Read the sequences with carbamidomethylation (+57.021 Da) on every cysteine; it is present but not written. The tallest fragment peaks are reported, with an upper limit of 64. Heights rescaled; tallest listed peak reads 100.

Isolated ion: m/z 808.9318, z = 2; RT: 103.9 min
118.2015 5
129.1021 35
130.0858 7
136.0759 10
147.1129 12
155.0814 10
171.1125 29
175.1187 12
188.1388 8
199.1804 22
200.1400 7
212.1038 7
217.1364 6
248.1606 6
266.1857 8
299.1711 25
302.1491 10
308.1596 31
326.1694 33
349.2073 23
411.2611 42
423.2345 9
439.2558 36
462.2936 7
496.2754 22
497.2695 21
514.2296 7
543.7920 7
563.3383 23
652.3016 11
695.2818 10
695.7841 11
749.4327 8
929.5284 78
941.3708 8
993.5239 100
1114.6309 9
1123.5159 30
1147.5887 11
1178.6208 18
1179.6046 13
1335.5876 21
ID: [-17.0265]-QTIIGQPM[+15.9949]SVTITTK
Probability: 99%
Modified residues: cyclisation to pyroglutamate on the N-terminus and oxidation on M8
Calculated mass: 1615.8491 Da
Error: -0.0 ppm
Intensity explained: 69%
Bond coverage: 10 of 14
Residues whose order the peaks leave open: Q1-I3, P7-M8, S9-V10
Fragment ions: 129.10 = y1-18, 130.09 = y1-17, 147.11 = y1, 171.11 = internal IG, 248.16 = y2, 299.17 = internal IGQ, 308.16 = b3-18, 326.17 = b3, 349.21 = y3, 411.26 = a4, 439.26 = b4, 462.29 = y4, 496.28 = b5, 497.27 = y9^2, 563.34 = y5, 749.43 = y7, 929.53 = y9-64, 993.52 = y9, 1178.62 = y11

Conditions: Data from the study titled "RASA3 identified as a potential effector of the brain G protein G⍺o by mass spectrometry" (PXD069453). Organism(s): Mus musculus. The study asks whether activated Gαo directly binds effector proteins in the brain. Gαo complexes were immunopurified from mouse brain lysates pretreated with GDP or GTPγS, with control IgG immunoprecipitations as negative controls, in triplicate, and analysed by LC-MS/MS to find proteins enriched with active Gαo. Conditions of this sample: material: whole brain lysate immunoprecipitate; treatment: control IgG IP; extract: gel plug in-gel tryptic digest. Digestion: trypsin. MS/MS acquired on Q Exactive Plus.